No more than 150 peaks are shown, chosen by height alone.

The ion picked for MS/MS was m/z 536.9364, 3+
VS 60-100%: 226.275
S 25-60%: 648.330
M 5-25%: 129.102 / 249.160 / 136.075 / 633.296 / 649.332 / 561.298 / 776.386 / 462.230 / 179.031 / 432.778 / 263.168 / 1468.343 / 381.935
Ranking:
* LYNNQLSQSVNSNK - 90%
Formula: C67H109N21O25; Monoisotopic mass: 1607.7903 Da; Error: -1.8 ppm; Explained intensity: 52%; Cleavages seen: 5 of 13; Measured neutral mass: 1607.787 Da
Assignments:
129.102 → y1-H2O
136.075 → imm. Y
249.160 → a2
462.230 → y4
561.298 → y5
633.296 → b5
648.330 → y6
649.332 → y6 M+1
776.386 → y7

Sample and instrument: Organisms in this study: Synechocystis sp. PCC 6803 and Chlamydomonas reinhardtii. Sample conditions: extract: co-immunoprecipitation eluate, in-gel trypsin digest. Proteins were cut into peptides with trypsin. The data were collected using HCD fragmentation.